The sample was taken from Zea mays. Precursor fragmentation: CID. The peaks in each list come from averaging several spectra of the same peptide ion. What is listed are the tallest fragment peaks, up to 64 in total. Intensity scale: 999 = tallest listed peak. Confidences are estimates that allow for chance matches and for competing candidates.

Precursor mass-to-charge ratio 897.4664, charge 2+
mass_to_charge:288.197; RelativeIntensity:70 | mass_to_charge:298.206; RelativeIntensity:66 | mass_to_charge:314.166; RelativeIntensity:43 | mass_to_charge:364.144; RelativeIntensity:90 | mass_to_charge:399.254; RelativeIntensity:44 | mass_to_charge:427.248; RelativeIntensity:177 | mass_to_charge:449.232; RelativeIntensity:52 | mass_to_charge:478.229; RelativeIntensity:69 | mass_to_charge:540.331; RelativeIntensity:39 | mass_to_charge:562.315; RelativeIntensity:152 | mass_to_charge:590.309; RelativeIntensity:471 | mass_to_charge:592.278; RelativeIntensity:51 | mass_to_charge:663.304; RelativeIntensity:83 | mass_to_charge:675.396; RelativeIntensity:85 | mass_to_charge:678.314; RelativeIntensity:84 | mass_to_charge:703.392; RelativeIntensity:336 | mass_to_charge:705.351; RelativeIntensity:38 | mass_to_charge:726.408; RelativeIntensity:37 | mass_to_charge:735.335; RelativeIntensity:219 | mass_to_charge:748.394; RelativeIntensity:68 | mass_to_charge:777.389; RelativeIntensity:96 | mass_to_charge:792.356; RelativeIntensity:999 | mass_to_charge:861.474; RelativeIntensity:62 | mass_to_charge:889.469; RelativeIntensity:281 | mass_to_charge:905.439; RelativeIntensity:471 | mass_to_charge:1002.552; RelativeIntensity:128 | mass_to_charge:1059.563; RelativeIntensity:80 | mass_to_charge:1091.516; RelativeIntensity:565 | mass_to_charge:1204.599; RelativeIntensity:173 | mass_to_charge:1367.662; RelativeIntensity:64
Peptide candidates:
* IIAEYIWIGGSGMDLR (0.99)
Mods: none
Elemental formula: C82H128N20O23S
Explained intensity: 90%
Order taken from the database: I1-A3, S11-D14, L15-R16
Fragment annotation:
* 288.197 = y2
* 678.314 = y6
* 735.335 = y7
* 792.356 = y8
* 905.439 = y9
* 1091.516 = y10
* 1204.599 = y11
* 1367.662 = y12
* 298.206 = b3
* 427.248 = b4
* 590.309 = b5
* 703.392 = b6
* 889.469 = b7
* 1002.552 = b8
* 1059.563 = b9
* 399.254 = a4
* 562.315 = a5
* 675.396 = a6
* 861.474 = a7
* 314.166 = internal-IAE
* 364.144 = internal-AEY